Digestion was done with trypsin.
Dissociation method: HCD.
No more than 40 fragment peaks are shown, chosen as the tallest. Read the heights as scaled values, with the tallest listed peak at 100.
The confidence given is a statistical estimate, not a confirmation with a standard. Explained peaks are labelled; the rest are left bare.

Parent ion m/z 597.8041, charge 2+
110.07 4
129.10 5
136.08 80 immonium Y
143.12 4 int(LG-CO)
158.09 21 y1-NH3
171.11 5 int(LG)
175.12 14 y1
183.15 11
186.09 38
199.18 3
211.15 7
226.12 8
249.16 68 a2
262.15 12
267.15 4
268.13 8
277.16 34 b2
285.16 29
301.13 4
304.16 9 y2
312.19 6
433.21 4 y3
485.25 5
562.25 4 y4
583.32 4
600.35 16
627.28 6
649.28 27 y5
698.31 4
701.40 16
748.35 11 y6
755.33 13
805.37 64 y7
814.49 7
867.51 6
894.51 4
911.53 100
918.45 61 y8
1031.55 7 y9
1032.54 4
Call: YLLGVSEEER - favoured, 65%; YLLGVTDEER - outside chance, 30%
Different peptides fit this precursor.
Precursor neutral mass: 1193.594 Da